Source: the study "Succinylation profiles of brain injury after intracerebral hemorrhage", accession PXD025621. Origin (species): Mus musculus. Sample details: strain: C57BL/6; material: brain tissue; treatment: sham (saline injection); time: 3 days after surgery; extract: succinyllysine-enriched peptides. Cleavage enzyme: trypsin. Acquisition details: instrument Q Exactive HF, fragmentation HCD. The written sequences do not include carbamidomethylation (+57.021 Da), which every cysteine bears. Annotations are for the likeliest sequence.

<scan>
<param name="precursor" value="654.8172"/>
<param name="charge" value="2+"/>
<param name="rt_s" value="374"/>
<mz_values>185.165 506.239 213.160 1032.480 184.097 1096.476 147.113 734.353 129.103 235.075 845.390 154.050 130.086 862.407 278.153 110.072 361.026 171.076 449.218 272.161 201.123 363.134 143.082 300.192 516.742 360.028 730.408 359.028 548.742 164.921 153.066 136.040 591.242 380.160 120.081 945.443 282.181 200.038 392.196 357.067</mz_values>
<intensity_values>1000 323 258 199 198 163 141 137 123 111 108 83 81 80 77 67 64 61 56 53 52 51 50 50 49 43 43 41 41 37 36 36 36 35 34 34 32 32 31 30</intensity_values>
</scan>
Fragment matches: y1 +K (147.113); y2 +M (278.153); y3 +N (392.196); y4 +G (449.218); y5 +G (506.239); y6 +K(succ) (734.353); y7 +Q (862.407); y9 +SM(ox) (1096.476); y9++ (548.742); b2 +VI (213.160); b3 +S (300.192); y1-H2O (129.103); y1-NH3 (130.086); y7-NH3 (845.390); y8-CH4SO (945.443); y9-CH4SO (1032.480); y9-CH4SO++ (516.742); b3-H2O (282.181); a2 (185.165); IS internal (201.123); SM(ox) internal (235.075); SM(ox)Q internal (363.134); SM(ox)QK(succ) internal (591.242)
What it could be:
- VISM(ox)QK(succ)GGNMK - secure, 99%
Mods: oxidation on M4 and succinylation on K6
Matched intensity: 77%
From protein: Creatine kinase B-type (Ckb, Q04447)
Location: 237-247